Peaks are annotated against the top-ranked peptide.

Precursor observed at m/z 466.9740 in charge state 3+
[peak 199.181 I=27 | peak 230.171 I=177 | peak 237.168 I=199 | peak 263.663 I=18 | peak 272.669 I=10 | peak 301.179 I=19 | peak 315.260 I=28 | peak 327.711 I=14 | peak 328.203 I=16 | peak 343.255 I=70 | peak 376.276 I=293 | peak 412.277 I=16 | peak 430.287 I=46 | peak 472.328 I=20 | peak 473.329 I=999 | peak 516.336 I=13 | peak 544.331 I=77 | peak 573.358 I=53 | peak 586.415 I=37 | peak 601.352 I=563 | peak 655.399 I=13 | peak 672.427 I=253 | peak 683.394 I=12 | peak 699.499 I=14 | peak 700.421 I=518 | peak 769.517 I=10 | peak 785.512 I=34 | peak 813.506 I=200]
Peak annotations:
376.276  y1 +K[TMT6plex]
473.329  y2 +P
237.168  y2²⁺
586.415  y3 +I
699.499  y4 +L
343.255  b1 +[TMT6plex]-L
430.287  b2 +S
544.331  b3 +N
601.352  b4 +G
700.421  b5 +V
813.506  b6 +L
412.277  b2-H2O
683.394  b5-NH3
315.260  a1
516.336  a3
573.358  a4
672.427  a5
785.512  a6
230.171  whole tag
Likeliest peptide: [TMT6plex]-LSNGVLIPK[TMT6plex]
Chance of being right: 0.99
PTMs: a TMT 6/10/11-plex tag on the N-terminus and a TMT 6/10/11-plex tag on K9
Precursor mass error: -0.7 ppm
Explained intensity: 96%
Bonds covered: 8 of 8

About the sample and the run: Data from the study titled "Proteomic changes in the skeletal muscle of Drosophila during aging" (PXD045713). Sample species: Drosophila melanogaster. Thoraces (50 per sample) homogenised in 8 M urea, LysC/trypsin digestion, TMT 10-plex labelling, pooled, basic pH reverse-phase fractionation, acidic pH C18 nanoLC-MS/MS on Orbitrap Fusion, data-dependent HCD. Experimental condition: run type: fraction series; strain: w1118; material: thorax (skeletal muscle), male; mixed conditions: age 1 week and 8 weeks; fraction: 11. Proteolysis: trypsin. Setup: Orbitrap Fusion, HCD.